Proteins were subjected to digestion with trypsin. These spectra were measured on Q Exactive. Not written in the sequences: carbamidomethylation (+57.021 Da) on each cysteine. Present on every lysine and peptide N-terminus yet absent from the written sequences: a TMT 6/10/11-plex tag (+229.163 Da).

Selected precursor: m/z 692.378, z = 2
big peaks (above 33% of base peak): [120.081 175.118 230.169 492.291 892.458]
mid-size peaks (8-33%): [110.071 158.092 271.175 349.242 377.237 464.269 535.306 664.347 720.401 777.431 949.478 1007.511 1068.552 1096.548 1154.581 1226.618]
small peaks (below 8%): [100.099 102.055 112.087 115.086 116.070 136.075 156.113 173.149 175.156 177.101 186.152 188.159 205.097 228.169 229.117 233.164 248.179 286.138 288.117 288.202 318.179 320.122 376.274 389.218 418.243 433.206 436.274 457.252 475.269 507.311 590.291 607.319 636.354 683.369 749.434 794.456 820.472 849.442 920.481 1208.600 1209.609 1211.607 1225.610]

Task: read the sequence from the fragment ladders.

At charge 2+, a precursor m/z of 692.378 gives a neutral mass of 1382.741 Da.

The y series goes from the C-terminus, and its starting value is water plus a proton (19.018):
y1 175.118: +156.100 = R
y2 288.202: +113.084 = L/I
y4 492.291: +204.089 = tentatively F + G, order unknown
y5 607.319: +115.028 = D
y6 720.401: +113.082 = L/I
y7 849.442: +129.041 = E
y8 920.481: +71.039 = A
y9 1007.511: +87.030 = S
Spacing between the final y ion and MH+: 376.24 = F with the terminal +229.16

The b-ion series, read from the N-terminus, with a start of 1.007 (one proton):
b1 377.237: +376.230 = F with the terminal +229.16
b2 464.269: +87.032 = S
b3 535.306: +71.037 = A
b4 664.347: +129.041 = E
b5 777.431: +113.084 = L/I
b6 892.458: +115.027 = D
b7 949.478: +57.020 = G
b8 1096.548: +147.070 = F
Subtracting water and the last b ion from MH+: 269.19 = tentatively L/I + R, order unknown

This spectrum was matched to FSAELDGFLR, which has a computed mass of 1382.740 Da. The ladders do not distinguish L from I.

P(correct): 99%
Ion assignments: 175.118 y1, 288.202 y2, 492.291 y4, 607.319 y5, 720.401 y6, 849.442 y7, 920.481 y8, 1007.511 y9, 377.237 b1, 464.269 b2, 535.306 b3, 664.347 b4, 777.431 b5, 892.458 b6, 949.478 b7, 1096.548 b8, 158.092 y1-NH3, 271.175 y2-NH3, 418.243 y3-NH3, 475.269 y4-NH3, 590.291 y5-NH3, 349.242 a1, 436.274 a2, 507.311 a3, 636.354 a4, 749.434 a5, 1068.552 a8, 683.369 precursor-H2O^2, 177.101 internal GF-CO, 205.097 internal GF, 229.117 internal LD, 286.138 internal LDG, 288.117 internal SAE, 318.179 internal GFL, 320.122 internal DGF, 433.206 internal LDGF, 102.055 E immonium, 112.087 R-NH3 immonium, 120.081 F immonium, 230.169 tag ion